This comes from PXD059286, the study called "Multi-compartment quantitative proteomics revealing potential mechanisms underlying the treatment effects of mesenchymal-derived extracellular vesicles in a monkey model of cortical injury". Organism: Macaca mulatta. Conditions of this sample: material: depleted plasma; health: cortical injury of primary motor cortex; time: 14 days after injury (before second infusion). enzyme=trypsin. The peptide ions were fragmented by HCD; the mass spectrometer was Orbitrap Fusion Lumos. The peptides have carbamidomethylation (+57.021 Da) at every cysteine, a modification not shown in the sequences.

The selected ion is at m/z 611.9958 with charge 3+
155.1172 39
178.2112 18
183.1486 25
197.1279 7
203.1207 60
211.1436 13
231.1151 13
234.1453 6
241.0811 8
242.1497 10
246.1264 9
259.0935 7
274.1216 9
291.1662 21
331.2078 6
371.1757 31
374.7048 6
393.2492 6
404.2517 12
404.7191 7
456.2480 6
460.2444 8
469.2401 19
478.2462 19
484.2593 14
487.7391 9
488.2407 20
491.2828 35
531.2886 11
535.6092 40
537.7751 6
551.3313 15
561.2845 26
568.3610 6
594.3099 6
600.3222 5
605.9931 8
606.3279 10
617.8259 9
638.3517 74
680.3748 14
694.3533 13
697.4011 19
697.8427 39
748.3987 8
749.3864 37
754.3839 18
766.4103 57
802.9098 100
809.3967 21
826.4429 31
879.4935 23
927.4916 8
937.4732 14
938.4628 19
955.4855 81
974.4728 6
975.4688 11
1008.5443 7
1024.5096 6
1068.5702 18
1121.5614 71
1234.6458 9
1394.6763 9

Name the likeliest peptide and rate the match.
QIRGLEEELQFSLGSK
Probability correct: 99%
Runners-up: nothing close

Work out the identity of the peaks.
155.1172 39 ?
178.2112 18 ?
183.1486 25 ?
197.1279 7 ?
203.1207 60 ?
211.1436 13 ?
231.1151 13 ?
234.1453 6 y2
241.0811 8 int(EE-H2O)
242.1497 10 b2
246.1264 9 ?
259.0935 7 int(EE)
274.1216 9 ?
291.1662 21 y3
331.2078 6 ?
371.1757 31 ?
374.7048 6 y7-H2O²⁺
393.2492 6 ?
404.2517 12 y4
404.7191 7 b7-H2O²⁺
456.2480 6 ?
460.2444 8 ?
469.2401 19 b8-H2O²⁺
478.2462 19 b8²⁺
484.2593 14 ?
487.7391 9 ?
488.2407 20 ?
491.2828 35 y5
531.2886 11 ?
535.6092 40 ?
537.7751 6 ?
551.3313 15 b5-NH3
561.2845 26 ?
568.3610 6 b5
594.3099 6 ?
600.3222 5 ?
605.9931 8 prec-H2O³⁺
606.3279 10 prec-H2O³⁺+i
617.8259 9 ?
638.3517 74 y6
680.3748 14 b6-NH3
694.3533 13 ?
697.4011 19 b6
697.8427 39 ?
748.3987 8 y7-H2O
749.3864 37 y7-NH3
754.3839 18 ?
766.4103 57 y7
802.9098 100 ?
809.3967 21 ?
826.4429 31 b7
879.4935 23 y8
927.4916 8 a8
937.4732 14 b8-H2O
938.4628 19 b8-NH3
955.4855 81 b8
974.4728 6 ?
975.4688 11 ?
1008.5443 7 y9
1024.5096 6 ?
1068.5702 18 b9
1121.5614 71 ?
1234.6458 9 ?
1394.6763 9 ?
Probable co-eluting peptide: VMPICLPSKDYAEVGR, 3+, precursor 612.31. Ions: b2 231.12, y3 331.21, y5 531.29, y6 694.35, y9 1024.51, y10 1121.56, y11 1234.65, y12 1394.68